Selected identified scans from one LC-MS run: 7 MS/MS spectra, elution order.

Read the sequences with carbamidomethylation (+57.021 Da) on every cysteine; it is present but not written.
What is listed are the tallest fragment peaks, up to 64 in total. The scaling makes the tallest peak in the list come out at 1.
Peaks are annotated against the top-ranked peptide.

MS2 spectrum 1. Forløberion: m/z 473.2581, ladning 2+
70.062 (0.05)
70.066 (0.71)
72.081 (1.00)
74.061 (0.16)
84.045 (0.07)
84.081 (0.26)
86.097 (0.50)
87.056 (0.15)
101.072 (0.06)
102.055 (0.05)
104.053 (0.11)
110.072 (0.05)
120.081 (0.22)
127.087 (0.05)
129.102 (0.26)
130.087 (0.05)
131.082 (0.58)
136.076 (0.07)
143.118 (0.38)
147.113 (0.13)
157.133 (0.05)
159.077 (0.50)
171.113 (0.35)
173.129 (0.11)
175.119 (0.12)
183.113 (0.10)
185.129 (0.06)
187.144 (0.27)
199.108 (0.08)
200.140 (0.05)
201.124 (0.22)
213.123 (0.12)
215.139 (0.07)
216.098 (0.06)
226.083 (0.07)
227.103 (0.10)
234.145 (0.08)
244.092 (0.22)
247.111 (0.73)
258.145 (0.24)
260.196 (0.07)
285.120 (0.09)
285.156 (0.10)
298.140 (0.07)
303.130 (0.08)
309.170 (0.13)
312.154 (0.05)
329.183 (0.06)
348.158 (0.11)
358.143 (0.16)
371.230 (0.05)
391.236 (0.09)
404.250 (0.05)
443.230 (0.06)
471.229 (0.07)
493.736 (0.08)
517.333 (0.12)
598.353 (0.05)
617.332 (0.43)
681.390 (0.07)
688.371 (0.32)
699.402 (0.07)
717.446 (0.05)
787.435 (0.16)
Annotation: y1 147.113, y2 260.196, y3 391.236, y5 617.332, y5^2 309.170, y6 688.371, y7 787.435, b2 159.077, b3 258.145, b4 329.183, y1-18 129.102, y1-17 130.087, a2 131.082, internal AV-28 143.118, internal AV 171.113, internal PE-28 199.108, internal PE 227.103, internal APE 298.140, internal PEM 358.143, internal PEML 471.229, imm(P) 70.066, imm(V) 72.081, imm(E-18) 84.045, imm(K-17) 84.081, imm(L/I) 86.097, imm(E) 102.055, imm(M) 104.053
Peptide: SAVAPEMLK
How sure: very high, 99%
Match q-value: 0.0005 | Protein: Dihydroxy-acid dehydratase (ilvD, B0MCE3) | Location: 389-397

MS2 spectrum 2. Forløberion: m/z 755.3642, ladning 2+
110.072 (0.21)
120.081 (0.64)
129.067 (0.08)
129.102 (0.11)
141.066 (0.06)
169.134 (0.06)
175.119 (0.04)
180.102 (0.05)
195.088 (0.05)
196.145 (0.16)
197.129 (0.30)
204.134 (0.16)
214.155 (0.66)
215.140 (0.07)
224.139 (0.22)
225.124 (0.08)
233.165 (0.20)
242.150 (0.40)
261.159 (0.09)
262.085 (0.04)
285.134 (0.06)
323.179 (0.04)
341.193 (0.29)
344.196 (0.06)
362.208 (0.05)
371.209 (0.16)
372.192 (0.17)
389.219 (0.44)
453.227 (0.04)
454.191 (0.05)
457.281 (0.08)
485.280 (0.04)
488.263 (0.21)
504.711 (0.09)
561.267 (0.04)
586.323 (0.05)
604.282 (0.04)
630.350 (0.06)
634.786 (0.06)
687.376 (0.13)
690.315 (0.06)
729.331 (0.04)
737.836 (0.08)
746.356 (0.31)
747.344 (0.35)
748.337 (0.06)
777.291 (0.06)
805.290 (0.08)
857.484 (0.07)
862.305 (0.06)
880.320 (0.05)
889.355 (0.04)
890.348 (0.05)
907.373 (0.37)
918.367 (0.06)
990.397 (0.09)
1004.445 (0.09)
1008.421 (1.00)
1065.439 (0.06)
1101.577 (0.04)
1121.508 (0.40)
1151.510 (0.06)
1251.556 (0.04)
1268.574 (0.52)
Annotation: y2 204.134, y3 341.193, y4 488.263, y6 690.315, y7 747.344, y8 907.373, y8^2 454.191, y9 1008.421, y9^2 504.711, y10 1121.508, y11 1268.574, y11^2 634.786, b2 242.150, b3 389.219, y1-18 129.102, y7-18 729.331, y8-18 889.355, y8-17 890.348, y11-17 1251.556, b2-18 224.139, b2-17 225.124, b3-18 371.209, b3-17 372.192, b4-17 485.280, b5-17 586.323, b9-18 1004.445, b10-18 1151.510, a2 214.155, prec-18^2 746.356, internal HG 195.088, internal IT-18 197.129, internal IT 215.140, internal LF-28 233.165, internal LF 261.159, internal TC 262.085, internal FH 285.134, internal FIT-18 344.196, internal FIT 362.208, imm(H) 110.072, imm(F) 120.081
Peptide: QLFITCGSDFHGK
How sure: very high, 99%
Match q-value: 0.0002 | Protein: PHP domain protein (ANACAC_02841, B0MH79) | Location: 265-277

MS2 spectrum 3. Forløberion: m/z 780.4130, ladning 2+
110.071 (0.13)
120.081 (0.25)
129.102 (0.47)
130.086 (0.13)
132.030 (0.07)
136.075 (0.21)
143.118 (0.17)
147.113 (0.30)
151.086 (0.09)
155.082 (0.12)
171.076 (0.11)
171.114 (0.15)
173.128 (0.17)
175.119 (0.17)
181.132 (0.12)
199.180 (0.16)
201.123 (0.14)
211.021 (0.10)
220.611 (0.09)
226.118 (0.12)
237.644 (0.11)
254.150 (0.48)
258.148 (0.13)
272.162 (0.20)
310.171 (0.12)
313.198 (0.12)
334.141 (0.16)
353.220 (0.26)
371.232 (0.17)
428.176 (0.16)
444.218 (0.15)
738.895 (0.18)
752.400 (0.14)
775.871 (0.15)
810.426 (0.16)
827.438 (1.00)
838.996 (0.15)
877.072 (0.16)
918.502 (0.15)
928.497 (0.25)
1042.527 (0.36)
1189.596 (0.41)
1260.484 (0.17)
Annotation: y1 147.113, y9 827.438, y10 928.497, y11 1042.527, y12 1189.596, b2 171.114, b3 272.162, b4 371.232, y1-18 129.102, y1-17 130.086, y9-17 810.426, b3-18 254.150, b4-18 353.220, a2 143.118, internal PG 155.082, internal TV-28 173.128, internal TV 201.123, internal PGA 226.118, imm(F) 120.081
Peptide: GITVFNTPGANANGVK
How sure: high, 90%
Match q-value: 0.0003 | Protein: D-3-phosphoglycerate dehydrogenase (pdxB, B0MCE6) | Location: 72-87

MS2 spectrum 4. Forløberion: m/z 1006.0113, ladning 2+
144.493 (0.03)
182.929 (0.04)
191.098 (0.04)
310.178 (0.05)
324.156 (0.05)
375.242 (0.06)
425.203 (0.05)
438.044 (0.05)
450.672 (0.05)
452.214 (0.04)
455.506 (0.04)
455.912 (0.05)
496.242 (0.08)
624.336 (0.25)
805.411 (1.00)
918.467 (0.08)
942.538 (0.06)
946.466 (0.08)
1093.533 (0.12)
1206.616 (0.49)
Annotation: y2 310.178, y7 805.411, b3 375.242, b8 946.466, b9 1093.533, b10 1206.616, a8 918.467, internal PPE 324.156, internal PPET 425.203, internal PPETA 496.242, internal PPETAK 624.336
Peptide: KFVNEAEQFIPPETAKY
How sure: high, 90%
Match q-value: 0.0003 | Protein: 4Fe-4S binding domain protein (ANACAC_03651, B0MJ46) | Location: 479-495

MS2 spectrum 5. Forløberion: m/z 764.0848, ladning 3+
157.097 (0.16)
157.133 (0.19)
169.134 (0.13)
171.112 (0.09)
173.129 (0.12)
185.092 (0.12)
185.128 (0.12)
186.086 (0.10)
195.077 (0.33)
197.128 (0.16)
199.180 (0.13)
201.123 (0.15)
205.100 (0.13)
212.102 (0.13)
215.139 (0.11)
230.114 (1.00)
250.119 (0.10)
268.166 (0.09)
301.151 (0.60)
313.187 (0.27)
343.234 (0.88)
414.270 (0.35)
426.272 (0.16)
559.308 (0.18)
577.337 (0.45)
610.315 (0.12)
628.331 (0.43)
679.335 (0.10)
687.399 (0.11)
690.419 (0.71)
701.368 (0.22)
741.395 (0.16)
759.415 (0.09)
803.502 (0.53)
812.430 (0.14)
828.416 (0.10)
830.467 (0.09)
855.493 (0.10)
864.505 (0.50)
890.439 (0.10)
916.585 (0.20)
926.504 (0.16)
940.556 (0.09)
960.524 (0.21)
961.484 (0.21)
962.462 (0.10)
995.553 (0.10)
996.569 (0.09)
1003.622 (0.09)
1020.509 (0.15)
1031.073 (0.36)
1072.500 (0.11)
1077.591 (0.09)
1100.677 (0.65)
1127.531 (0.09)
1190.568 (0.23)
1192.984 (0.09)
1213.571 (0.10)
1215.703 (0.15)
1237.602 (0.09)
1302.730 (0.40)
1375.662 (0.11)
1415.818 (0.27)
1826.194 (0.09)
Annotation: y3 343.234, y4 414.270, y5 577.337, y6 690.419, y7 803.502, y8 916.585, y9 1003.622, y10 1100.677, y11 1215.703, y12 1302.730, y13 1415.818, y16^2 864.505, y18^2 995.553, y19^2 1031.073, b2 230.114, b3 301.151, b11 1190.568, y16-18^2 855.493, b2-18 212.102, internal PS-28 157.097, internal PV-28 169.134, internal LS-28 173.129, internal PS 185.092, internal PV 197.128, internal LS 201.123, internal APV 268.166, internal PSK 313.187, internal PSKL 426.272, internal PSKLSD 628.331
Peptide: TQAFDPSKLSDPSLIIYAPVK
How sure: very high, 99%
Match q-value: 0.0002 | Protein: IMP cyclohydrolase-like protein (ANACAC_02684, B0MGH1) | Location: 58-78

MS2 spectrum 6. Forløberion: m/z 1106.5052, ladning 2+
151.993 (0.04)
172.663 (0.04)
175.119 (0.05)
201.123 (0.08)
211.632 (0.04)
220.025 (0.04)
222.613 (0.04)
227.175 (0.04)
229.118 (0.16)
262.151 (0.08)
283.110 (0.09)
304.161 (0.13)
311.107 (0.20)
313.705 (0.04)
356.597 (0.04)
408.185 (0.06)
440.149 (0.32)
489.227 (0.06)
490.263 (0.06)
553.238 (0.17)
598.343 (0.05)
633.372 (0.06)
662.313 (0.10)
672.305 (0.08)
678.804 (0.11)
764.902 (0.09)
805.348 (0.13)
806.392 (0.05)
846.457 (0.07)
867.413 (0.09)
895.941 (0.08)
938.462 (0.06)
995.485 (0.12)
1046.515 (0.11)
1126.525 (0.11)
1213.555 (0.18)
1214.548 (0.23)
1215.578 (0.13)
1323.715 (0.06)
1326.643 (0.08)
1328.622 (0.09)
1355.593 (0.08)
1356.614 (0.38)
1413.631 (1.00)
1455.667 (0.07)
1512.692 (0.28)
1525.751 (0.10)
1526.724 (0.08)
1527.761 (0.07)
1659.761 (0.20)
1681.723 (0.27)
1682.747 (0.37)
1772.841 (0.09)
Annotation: y1 175.119, y2 304.161, y6 805.348, y11 1356.614, y11^2 678.804, y12 1413.631, y13 1512.692, y14 1659.761, y15 1772.841, b2 311.107, b3 440.149, b4 553.238, a2 283.110, internal LD-28 201.123, internal LD 229.118
Peptide: M(+15.99)YELFVGPPELDAEWDER
How sure: very high, 99%
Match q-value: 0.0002 | Protein: Leucine--tRNA ligase (leuS, B0MC69) | Location: 608-625

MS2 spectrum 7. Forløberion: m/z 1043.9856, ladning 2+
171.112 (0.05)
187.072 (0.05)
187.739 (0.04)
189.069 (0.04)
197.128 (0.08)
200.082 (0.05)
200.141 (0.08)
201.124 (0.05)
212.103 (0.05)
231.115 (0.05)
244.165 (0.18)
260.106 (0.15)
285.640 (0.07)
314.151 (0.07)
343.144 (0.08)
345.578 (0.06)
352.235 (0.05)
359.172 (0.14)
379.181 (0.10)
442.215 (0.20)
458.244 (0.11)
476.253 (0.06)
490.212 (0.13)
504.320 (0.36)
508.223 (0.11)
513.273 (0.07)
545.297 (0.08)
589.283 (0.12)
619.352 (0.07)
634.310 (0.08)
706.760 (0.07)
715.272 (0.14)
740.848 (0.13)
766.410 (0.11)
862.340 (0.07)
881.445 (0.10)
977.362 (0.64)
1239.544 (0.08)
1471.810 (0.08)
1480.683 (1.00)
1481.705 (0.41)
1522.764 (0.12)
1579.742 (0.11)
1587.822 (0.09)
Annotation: y4 504.320, y5 619.352, y6 766.410, y7 881.445, y13 1480.683, y13^2 740.848, y14 1579.742, b2 189.069, b3 260.106, b5 508.223, b5-18 490.212, b6-18 589.283, internal VP 197.128, internal TV 201.124
Peptide: MGAFTVPGDGCIDFDPIFK
How sure: high, 90%
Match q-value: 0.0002 | Protein: Inosose dehydratase (iolE, B0MFL3) | Location: 240-258

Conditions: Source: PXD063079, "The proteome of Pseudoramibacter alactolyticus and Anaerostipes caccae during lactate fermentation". Organisms in this study: Anaerostipes caccae and Pseudoramibacter alactolyticus. Sample conditions: material: cells; time: mid-exponential phase. Digest: trypsin. Note that the data were acquired on Q Exactive with HCD fragmentation.